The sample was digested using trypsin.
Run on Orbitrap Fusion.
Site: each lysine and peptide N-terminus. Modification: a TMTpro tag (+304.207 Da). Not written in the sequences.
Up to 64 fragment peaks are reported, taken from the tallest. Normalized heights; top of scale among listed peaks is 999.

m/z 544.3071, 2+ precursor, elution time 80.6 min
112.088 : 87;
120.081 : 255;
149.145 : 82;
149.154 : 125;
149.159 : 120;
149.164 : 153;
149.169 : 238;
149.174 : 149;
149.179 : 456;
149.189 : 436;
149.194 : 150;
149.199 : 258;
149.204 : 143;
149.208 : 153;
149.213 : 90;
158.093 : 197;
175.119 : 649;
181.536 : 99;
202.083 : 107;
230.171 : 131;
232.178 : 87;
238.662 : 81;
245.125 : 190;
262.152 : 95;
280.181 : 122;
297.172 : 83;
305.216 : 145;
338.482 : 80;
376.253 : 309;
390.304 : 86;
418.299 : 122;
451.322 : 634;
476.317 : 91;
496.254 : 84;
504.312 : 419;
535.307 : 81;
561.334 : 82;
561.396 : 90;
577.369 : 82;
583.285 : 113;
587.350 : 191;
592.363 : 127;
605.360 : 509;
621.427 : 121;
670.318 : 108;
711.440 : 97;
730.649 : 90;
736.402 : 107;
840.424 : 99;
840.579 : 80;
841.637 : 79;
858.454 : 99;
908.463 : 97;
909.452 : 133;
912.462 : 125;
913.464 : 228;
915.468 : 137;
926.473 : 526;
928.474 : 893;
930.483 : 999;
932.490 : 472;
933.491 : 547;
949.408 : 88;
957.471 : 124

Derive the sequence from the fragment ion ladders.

The precursor appears at m/z 544.3071 with charge 2+; its neutral mass is 1086.600 Da.

y series | from C-terminus | start H2O + H+ (19.018):
y1 175.119: +156.101 = R
y2 262.152: +87.033 = S
y4 496.254: +234.102 = possibly A + Y, or F + S, or H + P (order not shown)
y5 583.285: +87.031 = S
y6 670.318: +87.033 = S
Remainder from the last y ion to MH+: 417.29 = L/I with the terminal +304.21

b ions in order from the N-terminus, measured from a proton (1.007):
b1 418.299: +417.292 = L/I with the terminal +304.21
b3 592.363: +174.064 = possibly A + C, or S + S (order not shown)

Reading, N- to C-terminus: LSS[gap 234.102]SR (unresolved stretches are given as masses). Mass does not tell L from I, so L stands for either.

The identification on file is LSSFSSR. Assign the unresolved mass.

FS accounts for the 234.102 gap (calc. 234.100).
The peptide's calculated mass is 1086.599 Da.

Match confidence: strong
Explained peaks:
- imm R-NH3, 112.09
- imm F, 120.08
- y1-NH3, 158.09
- y1, 175.12
- y2-NH3, 245.13
- y2, 262.15
- tag ion, 305.22
- a1, 390.30
- b1, 418.30
- y4, 496.25
- p-H2O++, 535.31
- y5, 583.29
- b3, 592.36
- y6, 670.32